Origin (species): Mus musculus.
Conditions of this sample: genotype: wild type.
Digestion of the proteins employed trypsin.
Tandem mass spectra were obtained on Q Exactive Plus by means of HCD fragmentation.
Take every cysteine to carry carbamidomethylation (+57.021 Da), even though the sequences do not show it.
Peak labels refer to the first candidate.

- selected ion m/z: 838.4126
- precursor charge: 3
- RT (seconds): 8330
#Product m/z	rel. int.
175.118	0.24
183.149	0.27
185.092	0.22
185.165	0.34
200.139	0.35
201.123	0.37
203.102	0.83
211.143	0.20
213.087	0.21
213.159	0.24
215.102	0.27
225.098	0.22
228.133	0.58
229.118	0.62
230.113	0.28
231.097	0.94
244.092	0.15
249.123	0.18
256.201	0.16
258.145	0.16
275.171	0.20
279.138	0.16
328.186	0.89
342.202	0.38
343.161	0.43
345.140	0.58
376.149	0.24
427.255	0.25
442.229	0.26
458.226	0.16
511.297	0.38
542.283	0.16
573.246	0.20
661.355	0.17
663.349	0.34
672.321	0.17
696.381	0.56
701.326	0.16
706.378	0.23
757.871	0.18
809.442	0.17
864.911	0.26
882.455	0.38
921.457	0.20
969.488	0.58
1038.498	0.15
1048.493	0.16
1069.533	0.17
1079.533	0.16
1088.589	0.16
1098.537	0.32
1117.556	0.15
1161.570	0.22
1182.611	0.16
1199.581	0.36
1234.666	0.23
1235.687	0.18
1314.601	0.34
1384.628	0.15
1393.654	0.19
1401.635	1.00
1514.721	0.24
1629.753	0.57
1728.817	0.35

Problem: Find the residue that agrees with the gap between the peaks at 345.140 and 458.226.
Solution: A gap of 113.086 fits leucine or isoleucine (L/I), residue mass 113.084.

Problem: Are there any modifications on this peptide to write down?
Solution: Reportable modification: yes; deamidation on N9.

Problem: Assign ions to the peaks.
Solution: int. VI-CO (185.17), int. NL-CO (200.14), int. IS (201.12), a2+ (203.10), b2-H2O+ (213.09), int. VI (213.16), int. DV (215.10), int. NL (228.13), int. LD (229.12), b2+ (231.10), int. EN (244.09), y2-NH3+ (258.15), y2+ (275.17), int. LDV (328.19), int. NLD (343.16), b3+ (345.14), int. DVIV (427.26), int. NLDV (442.23), b4+ (458.23), y4+ (511.30), b5+ (573.25), b6+ (672.32), y6+ (696.38), y12++ (701.33), y13++ (757.87), y15++ (864.91), y7+ (882.46), y16++ (921.46), y8+ (969.49), y9+ (1098.54), y10+ (1199.58), y11+ (1314.60), y12-NH3+ (1384.63), y12+ (1401.64), y13+ (1514.72), y14+ (1629.75), y15+ (1728.82)

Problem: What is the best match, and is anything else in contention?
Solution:
1. TENLDVIVN(deam)ISDTESWGQHVQK [99%]

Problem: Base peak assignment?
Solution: m/z 1401.635 is assigned as y12+, that is, the last 12 residues (SDTESWGQHVQK), charge 1+.

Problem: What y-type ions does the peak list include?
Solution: y2, y4, y6, y7, y8, y9, y10, y11, y12, y13, y14, y15 and y16.

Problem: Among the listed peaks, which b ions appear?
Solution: b2, b3, b4, b5 and b6.

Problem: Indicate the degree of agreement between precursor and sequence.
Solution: The computed m/z is 838.4100; the error is therefore +3.1 ppm.